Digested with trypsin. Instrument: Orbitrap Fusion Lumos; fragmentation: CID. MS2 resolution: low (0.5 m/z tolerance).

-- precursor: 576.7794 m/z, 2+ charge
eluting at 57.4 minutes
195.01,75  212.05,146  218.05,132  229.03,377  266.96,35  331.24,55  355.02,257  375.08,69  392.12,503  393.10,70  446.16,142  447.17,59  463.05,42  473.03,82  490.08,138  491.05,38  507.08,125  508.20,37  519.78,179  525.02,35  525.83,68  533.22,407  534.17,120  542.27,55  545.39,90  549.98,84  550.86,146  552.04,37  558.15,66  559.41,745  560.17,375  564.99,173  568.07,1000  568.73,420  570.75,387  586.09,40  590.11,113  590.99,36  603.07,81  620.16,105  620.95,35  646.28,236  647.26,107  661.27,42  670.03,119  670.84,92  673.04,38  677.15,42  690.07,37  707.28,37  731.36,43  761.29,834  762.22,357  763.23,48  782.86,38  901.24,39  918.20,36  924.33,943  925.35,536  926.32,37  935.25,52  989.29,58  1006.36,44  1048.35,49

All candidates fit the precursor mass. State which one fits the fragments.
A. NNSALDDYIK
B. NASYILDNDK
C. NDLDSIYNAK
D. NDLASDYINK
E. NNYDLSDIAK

E: NNYDLSDIAK. Looking at matched b and y ions, we get 5 for A, 3 for B, 5 for C, 2 for D and 17 for E.

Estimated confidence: 0.99
Marked peaks:
  568.07 precursor-H2O++
  924.33 y8
  761.29 y7
  925.35 y8 isotope
  392.12 b3
  568.73 precursor-NH3++
  533.22 y5
  229.03 b2
  762.22 y7 isotope
  646.28 y6
  519.78 y9++
  212.05 b2-NH3
  446.16 y4
  490.08 b4-NH3
  218.05 y2
  507.08 b4
  534.17 y5 isotope
  647.26 y6 isotope
  620.16 b5
  603.07 b5-NH3
  393.10 b3 isotope
  375.08 b3-NH3
  447.17 y4 isotope
  989.29 b9-NH3
  331.24 y3
  935.25 b8
  1006.36 b9
  491.05 b4-NH3 isotope
  508.20 b4 isotope
  707.28 b6